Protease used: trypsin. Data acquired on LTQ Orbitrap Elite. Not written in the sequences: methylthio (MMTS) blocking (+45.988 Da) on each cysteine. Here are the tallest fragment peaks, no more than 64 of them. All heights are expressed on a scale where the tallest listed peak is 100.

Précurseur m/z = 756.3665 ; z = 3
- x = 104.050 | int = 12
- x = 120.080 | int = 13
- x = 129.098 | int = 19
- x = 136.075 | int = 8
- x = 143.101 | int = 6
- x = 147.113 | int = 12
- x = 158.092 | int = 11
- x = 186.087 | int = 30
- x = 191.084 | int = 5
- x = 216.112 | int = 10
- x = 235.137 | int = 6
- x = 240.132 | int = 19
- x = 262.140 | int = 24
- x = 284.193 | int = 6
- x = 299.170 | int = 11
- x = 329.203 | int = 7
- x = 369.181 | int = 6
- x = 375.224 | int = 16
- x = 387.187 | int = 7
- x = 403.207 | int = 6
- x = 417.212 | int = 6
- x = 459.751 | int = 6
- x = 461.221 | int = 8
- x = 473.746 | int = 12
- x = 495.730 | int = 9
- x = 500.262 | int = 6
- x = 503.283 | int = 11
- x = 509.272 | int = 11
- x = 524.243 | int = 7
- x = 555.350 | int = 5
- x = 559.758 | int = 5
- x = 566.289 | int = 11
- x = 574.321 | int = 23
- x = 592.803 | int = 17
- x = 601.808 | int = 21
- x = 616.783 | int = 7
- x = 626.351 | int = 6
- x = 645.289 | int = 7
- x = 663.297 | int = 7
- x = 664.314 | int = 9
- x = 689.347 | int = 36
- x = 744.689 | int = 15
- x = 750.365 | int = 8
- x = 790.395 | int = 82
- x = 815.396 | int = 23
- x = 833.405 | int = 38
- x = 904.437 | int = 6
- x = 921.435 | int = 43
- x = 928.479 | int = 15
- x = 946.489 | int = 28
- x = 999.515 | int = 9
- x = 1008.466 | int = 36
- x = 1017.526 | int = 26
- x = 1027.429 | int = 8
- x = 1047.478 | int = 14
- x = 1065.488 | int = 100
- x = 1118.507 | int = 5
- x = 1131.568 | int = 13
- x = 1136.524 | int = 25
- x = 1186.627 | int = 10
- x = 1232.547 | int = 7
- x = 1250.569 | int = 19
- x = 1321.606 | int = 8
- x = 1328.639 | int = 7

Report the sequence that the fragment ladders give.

The neutral mass is 2266.078 Da for the 3+ precursor at m/z 756.3665.

From a start of water plus a proton (19.018), the y ions read from the C-terminal end:
y1 147.113: +128.095 = K
y2 262.140: +115.027 = D
y3 375.224: +113.084 = L/I
y4 503.283: +128.059 = Q
y5 574.321: +71.038 = A
y6 689.347: +115.026 = D
y7 790.395: +101.048 = T
y8 921.435: +131.040 = M
y9 1008.466: +87.031 = S
y10 1065.488: +57.022 = G
y11 1136.524: +71.036 = A
y12 1250.569: +114.045 = N
y13 1321.606: +71.037 = A
Subtracting the last y ion from MH+: 945.48 = a gap of unknown composition

Starting from a proton (1.007), the b series reads from the N-terminus:
b ion 387.187: +386.180 = a gap of unknown composition
b ion 663.297: +276.110 = a mass that would fit E + F
b ion 833.405: +170.108 = a mass that would fit A + V, or G + L/I
b ion 946.489: +113.084 = L/I
b ion 1017.526: +71.037 = A
b ion 1131.568: +114.042 = N

So far the sequence reads <386.180><276.110><170.108>LANAGSMTDAQLDK, with masses in place of the unread parts. I and L are not distinguished.

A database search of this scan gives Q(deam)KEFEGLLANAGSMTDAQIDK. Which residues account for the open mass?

386.180 Da is Q(deam)KE, whose residues add up to 386.180.
276.110 Da is FE, whose residues add up to 276.111.
170.108 Da is GL, whose residues add up to 170.106.
The whole peptide comes to 2266.079 Da, against 2266.078 measured.

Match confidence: 99%
Fragment annotation: 120.080 is imm. F, 147.113 is y1, 158.092 is internal AN-28, 186.087 is internal AN, 240.132 is b2-18, 262.140 is y2, 299.170 is internal LAN, 369.181 is b3-18, 375.224 is y3, 387.187 is b3, 461.221 is y8^2+, 473.746 is b8^2+, 495.730 is y9-18^2+, 500.262 is b9-18^2+, 503.283 is y4, 509.272 is b9^2+, 524.243 is y10-18^2+, 559.758 is y11-18^2+, 566.289 is b10^2+, 574.321 is y5, 592.803 is b11-18^2+, 601.808 is b11^2+, 616.783 is y12-18^2+, 645.289 is b5-18, 663.297 is b5, 689.347 is y6, 750.365 is prec-18^3+, 790.395 is y7, 815.396 is b7-18, 833.405 is b7, 921.435 is y8, 928.479 is b8-18, 946.489 is b8, 999.515 is b9-18, 1008.466 is y9, 1017.526 is b9, 1047.478 is y10-18, 1065.488 is y10, 1118.507 is y11-18, 1131.568 is b10, 1136.524 is y11, 1232.547 is y12-18, 1250.569 is y12, 1321.606 is y13, 1328.639 is b13-18